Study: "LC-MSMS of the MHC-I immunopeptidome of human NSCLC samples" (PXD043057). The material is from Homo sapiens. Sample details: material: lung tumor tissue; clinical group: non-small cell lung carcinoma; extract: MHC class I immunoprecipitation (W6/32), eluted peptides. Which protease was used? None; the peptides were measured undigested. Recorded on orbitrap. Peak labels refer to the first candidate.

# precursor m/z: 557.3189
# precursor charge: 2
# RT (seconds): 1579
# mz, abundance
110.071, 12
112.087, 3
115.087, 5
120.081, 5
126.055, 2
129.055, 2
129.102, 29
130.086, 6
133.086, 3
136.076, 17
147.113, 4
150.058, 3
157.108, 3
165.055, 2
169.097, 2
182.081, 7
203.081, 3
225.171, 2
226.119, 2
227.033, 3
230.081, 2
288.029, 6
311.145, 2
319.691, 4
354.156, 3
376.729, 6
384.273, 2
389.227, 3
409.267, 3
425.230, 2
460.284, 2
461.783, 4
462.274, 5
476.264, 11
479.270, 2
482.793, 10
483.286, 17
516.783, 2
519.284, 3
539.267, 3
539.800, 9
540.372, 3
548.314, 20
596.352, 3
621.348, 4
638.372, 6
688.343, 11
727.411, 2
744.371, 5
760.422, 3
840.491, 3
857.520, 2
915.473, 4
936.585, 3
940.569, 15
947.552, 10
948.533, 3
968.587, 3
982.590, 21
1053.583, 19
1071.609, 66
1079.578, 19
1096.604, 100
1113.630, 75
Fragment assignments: y1 = 150.058 | y4 = 476.264 | y6 = 688.343 | y8++ = 479.270 | b5 = 638.372 | b5++ = 319.691 | b8++ = 482.793 | b3-NH3 = 409.267 | b5-NH3 = 621.348 | b8-NH3 = 947.552 | prec-H2O++ = 548.314 | prec = 1113.630 | R-NH3 immonium = 112.087
Assignment: RLRPDIRGM
Certainty: about even, 55%
Lower-ranked matches: RLRPDRVAM (less likely, 15%)